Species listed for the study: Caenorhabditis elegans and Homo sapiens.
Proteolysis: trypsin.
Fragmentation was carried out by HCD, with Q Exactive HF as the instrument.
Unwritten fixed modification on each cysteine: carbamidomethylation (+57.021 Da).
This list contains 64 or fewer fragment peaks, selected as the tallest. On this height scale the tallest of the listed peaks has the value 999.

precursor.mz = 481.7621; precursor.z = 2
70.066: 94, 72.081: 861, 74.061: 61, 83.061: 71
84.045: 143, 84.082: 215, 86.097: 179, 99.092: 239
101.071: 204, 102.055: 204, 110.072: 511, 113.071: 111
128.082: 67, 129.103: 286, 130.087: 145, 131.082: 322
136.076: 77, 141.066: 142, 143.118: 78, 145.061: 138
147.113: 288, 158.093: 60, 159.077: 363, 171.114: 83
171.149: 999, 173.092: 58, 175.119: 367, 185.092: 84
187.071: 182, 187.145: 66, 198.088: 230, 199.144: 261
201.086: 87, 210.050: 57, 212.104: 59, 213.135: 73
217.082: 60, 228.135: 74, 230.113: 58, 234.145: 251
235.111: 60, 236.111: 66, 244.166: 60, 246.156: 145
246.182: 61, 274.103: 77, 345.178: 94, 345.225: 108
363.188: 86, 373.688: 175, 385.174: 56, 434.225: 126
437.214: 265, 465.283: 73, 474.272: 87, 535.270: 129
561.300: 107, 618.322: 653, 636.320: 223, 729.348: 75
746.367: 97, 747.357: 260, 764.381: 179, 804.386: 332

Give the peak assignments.
147.113 -> y1 +K; 234.145 -> y2 +S; 363.188 -> y3 +E; 434.225 -> y4 +A; 535.270 -> y5 +T; 636.320 -> y6 +T; 764.381 -> y7 +Q; 199.144 -> b2 +VV; 129.103 -> y1-H2O; 130.087 -> y1-NH3; 345.178 -> y3-H2O; 746.367 -> y7-H2O; 747.357 -> y7-NH3; 373.688 -> y7-H2O++; 171.149 -> a2; 173.092 -> internal TA; 201.086 -> internal AE; 212.104 -> internal QT-H2O; 217.082 -> internal ES; 228.135 -> internal VQ; 230.113 -> internal QT; 72.081 -> V immonium; 74.061 -> T immonium; 84.045 -> E-H2O immonium; 84.082 -> K-NH3 immonium; 101.071 -> Q immonium; 102.055 -> E immonium

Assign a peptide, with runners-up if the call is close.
{"VVQTTAESK": "99%"}
Probably mixed in: ASGEGSEVAR, charge 2, m/z 481.73; its peaks: 159.077 -> b2; 175.119 -> y1; 246.156 -> y2; 345.225 -> y3; 561.300 -> y5; 618.322 -> y6; 804.386 -> y8